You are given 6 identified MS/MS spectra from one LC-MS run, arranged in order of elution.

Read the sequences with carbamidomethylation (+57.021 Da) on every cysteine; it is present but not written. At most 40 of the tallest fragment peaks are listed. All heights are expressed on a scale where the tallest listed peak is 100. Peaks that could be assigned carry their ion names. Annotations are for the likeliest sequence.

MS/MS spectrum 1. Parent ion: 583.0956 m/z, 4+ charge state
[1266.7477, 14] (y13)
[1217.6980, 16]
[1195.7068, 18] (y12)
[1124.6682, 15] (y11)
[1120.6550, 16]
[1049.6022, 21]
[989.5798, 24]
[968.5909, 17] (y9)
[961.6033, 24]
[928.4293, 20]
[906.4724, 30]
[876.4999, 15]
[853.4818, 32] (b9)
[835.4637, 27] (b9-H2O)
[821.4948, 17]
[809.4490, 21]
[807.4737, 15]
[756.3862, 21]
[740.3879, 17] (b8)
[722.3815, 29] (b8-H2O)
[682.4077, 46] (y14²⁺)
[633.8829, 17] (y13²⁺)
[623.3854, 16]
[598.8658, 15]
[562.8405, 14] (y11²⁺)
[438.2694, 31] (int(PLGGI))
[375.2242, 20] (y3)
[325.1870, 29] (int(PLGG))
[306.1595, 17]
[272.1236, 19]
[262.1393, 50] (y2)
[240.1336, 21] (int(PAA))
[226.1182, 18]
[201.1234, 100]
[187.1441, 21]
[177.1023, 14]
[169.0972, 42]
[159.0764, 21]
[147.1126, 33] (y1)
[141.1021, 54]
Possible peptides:
* ETGKPLGGIIPAAGVGRPGLIIDK [high]
Formula: C105H181N29O30
Stretches of unproven order: E1-G8, G14-V15, G16-I21

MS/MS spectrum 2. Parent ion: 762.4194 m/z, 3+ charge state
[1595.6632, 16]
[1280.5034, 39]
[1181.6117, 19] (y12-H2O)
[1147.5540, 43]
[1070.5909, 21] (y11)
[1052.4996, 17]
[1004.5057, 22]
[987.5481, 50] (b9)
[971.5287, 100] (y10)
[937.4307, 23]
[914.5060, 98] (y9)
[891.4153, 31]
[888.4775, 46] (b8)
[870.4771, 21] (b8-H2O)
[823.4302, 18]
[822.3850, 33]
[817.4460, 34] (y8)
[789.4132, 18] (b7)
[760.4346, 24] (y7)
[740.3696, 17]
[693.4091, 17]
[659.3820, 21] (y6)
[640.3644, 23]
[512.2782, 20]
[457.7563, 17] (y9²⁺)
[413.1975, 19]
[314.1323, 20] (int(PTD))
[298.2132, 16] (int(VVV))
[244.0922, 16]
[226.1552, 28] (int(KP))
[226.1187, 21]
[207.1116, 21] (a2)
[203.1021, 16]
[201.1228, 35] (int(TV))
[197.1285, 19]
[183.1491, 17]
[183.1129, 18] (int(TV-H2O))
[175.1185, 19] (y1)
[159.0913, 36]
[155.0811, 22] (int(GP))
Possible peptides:
* AYLKPTDVVVEVGPGTGNITVR [high]
Formula: C102H169N27O32
Stretches of unproven order: A1-D7, V10-E11, G17-V21

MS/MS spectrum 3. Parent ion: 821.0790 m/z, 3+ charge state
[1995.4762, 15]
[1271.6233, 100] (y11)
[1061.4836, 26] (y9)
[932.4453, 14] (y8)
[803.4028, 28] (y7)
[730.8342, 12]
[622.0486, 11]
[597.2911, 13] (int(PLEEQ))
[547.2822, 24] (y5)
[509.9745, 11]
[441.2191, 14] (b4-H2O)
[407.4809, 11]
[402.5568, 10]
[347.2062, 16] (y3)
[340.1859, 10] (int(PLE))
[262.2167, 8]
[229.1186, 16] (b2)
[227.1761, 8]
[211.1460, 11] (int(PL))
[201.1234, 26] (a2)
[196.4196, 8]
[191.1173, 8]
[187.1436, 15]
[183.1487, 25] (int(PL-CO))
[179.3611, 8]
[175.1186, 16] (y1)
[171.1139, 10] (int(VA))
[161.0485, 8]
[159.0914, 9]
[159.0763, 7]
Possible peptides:
* EVMVAFDSVIVPLEEQQAEATR [high]
Formula: C107H173N27O37S
Stretches of unproven order: E1-V2, M3-V11, P12-L13, A18-E19, A20-T21

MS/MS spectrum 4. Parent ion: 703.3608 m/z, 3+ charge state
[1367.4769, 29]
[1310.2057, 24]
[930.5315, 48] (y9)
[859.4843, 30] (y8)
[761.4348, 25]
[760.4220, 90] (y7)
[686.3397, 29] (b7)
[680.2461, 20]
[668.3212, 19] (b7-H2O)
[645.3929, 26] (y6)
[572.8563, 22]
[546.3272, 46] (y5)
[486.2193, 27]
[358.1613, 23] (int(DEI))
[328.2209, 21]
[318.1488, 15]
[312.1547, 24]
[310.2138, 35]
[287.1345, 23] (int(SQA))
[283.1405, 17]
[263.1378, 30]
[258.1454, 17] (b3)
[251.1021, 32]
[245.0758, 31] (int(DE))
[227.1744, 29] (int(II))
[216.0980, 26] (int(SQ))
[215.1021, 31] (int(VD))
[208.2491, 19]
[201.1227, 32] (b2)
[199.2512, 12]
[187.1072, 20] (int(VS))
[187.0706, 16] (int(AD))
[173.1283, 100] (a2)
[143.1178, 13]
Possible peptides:
* SLGADEIIDYTAVDVSQALK [high]
Formula: C92H150N22O34
Stretches of unproven order: S1-L2, A4-I7, I8-T11, S16-K20

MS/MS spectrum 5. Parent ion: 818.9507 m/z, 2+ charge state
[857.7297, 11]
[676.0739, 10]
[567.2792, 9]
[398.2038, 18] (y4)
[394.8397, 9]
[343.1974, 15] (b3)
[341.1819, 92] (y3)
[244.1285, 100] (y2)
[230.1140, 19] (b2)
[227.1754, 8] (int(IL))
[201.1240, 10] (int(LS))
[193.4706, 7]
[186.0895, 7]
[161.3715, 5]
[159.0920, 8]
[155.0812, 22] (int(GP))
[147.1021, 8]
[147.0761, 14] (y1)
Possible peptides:
* TQLQGGLDILSLGPPQ [high]
Formula: C72H121N19O24
Stretches of unproven order: T1-Q2, Q4-L12

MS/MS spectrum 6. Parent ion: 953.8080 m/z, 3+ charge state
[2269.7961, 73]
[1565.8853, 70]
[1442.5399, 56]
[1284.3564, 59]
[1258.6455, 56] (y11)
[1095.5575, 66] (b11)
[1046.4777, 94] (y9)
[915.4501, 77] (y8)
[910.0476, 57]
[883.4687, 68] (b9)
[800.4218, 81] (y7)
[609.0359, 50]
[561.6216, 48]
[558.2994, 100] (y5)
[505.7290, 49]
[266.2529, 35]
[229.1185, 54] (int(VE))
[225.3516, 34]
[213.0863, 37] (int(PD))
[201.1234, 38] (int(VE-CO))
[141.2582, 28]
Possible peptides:
* APFQPLAGTPDMVEFIVMDIEPTGQR [high]
Formula: C128H199N31O39S2
Stretches of unproven order: A1-T9, P10-D11, M12-F15, I16-V17, I20-E21, P22-R26

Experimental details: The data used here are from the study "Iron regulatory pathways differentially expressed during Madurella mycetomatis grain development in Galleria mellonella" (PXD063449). Species of origin: Madurella mycetomatis. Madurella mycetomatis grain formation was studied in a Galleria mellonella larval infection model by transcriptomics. Recorded for this sample: strain: MM55; material: mycelia; treatment: iron limitation; time: 7 days; medium: iron-deplete yeast nitrogen base with glucose and glutamine, pH 6.5; extract: SDS lysate, FASP tryptic digest. Protease used: trypsin. The spectra come from Q Exactive, and fragmentation was by HCD.